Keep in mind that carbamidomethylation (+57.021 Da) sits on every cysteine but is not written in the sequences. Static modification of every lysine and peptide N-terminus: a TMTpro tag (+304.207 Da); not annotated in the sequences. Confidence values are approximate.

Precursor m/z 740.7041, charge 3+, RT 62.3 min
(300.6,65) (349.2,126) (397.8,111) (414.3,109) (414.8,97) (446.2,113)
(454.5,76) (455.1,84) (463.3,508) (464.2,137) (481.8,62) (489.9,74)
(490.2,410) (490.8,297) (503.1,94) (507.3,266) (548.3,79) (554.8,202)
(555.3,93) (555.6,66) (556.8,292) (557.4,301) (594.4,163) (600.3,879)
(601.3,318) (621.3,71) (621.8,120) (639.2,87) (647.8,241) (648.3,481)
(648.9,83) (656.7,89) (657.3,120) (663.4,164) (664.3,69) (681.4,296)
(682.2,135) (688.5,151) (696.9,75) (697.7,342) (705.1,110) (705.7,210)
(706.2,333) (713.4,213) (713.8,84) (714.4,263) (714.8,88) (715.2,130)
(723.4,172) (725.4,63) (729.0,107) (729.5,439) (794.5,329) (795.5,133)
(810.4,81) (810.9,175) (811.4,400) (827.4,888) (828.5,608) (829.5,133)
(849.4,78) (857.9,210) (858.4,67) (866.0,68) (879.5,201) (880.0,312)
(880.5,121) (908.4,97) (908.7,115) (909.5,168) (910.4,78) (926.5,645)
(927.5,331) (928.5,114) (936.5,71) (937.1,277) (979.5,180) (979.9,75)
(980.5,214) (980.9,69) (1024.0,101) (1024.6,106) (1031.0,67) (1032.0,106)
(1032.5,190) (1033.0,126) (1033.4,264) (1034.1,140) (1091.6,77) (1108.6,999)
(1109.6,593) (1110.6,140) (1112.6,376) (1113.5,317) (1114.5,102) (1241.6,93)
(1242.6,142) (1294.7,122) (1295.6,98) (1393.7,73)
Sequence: SN[Deamidated]SSLNAEWVNIHNSSR [secure]
Molecular formula: C87[13C]7H147N27[15N]2O33
Monoisotopic mass: 2219.0892 Da
Error: +0.6 ppm
Explained intensity: 62%
Cleavages seen: 14 of 16
Protein's organism: Streptomyces formicae
Neutral mass: 2219.090 Da
Order taken from the database: S1-N2, S16-R17
Annotation: 1108.6 [b8], 827.4 [y7], 600.3 [y5], 926.5 [y8], 828.5 [y7+i], 1109.6 [b8+i], 463.3 [y4], 648.3 [b9(2+)], 490.2 [b2-NH3 or b7(2+)], 811.4 [b12(2+)], 1112.6 [y9], 697.7 [b10(2+)], 927.5 [y8+i], 794.5 [b5], 601.3 [y5+i], 1113.5 [y9+i], 681.4 [b4], 556.8 [y9(2+)], 507.3 [b2], 713.4 [y6], 554.8 [b8(2+)], 879.5 [b13(2+)], 979.5 [b7], 909.5 [y8-NH3], 663.4 [b4-H2O], 594.4 [b3], 688.5 [b10-H2O(2+)], 464.2 [y4+i], 682.2 [b4+i], 795.5 [b5+i], 349.2 [y3], 1294.7 [b9], 657.3 [y11(2+)], 446.2 [y4-NH3], 1295.6 [b9+i], 1241.6 [y10], 713.8 [y12(2+)], 810.4 [y7-NH3], 910.4 [y8-NH3+i], 1091.6 [b8-NH3], 979.9 [b15(2+)], 1393.7 [b10], 936.5 [b14(2+)], 621.3 [y10(2+)], 300.6 [y5(2+)]

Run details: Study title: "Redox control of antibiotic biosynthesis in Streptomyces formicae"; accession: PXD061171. Sample from Streptomyces formicae. Recorded for this sample: material: whole-cell biomass; medium: SFM agar; time: 5 days growth. Digestion was done with trypsin. The mass spectrometer used was Orbitrap Eclipse, with CID as the fragmentation method. Low-resolution MS/MS; allow 0.5 m/z on fragment masses.